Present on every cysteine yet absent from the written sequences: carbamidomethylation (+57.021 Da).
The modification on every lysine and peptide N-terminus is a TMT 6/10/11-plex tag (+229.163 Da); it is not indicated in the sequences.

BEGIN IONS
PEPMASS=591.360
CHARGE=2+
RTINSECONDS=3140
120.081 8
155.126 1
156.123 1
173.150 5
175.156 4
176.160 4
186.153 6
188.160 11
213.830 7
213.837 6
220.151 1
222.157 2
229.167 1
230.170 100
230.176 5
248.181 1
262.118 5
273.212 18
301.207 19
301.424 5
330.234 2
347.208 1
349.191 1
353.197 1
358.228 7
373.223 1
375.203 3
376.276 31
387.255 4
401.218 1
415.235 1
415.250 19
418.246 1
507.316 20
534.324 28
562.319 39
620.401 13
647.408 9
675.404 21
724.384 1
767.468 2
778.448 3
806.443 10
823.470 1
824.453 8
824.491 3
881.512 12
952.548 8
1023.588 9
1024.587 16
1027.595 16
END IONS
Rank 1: AGGFLMK
Conf.: 99%
Elemental formula: C49[13C]8H94N10[15N]2O12S
Calculated monoisotopic mass: 1180.7044 Da
Protein match: Phosphoglycerate kinase 1 (Pgk1, P09411)
Protein positions: 185-191
Taxon: Mus musculus
Neutral mass: 1180.705 Da
Residues the ladder does not order: none
Fragment assignments: 230.170 -> whole tag, 562.319 -> b4, 376.276 -> y1, 534.324 -> a4, 675.404 -> b5, 507.316 -> y2, 415.250 -> b3, 301.207 -> b1, 273.212 -> a1, 620.401 -> y3, 881.512 -> y6, 806.443 -> b6, 647.408 -> a5, 120.081 -> imm(F), 358.228 -> b2, 262.118 -> GGF internal, 387.255 -> a3, 778.448 -> a6, 375.203 -> GGFL internal, 824.491 -> y5, 767.468 -> y4, 330.234 -> a2

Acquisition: The analysed material came from Mus musculus. The sample: run type: fraction series; material: hippocampus; time: 12 months of age; extract: RIPA-insoluble fraction (8 M urea, 2% SDS); tmt mix: wild type and N40K transgenic; fraction: 33. For digestion, trypsin was used. How were the spectra acquired? On Q Exactive HF, using HCD.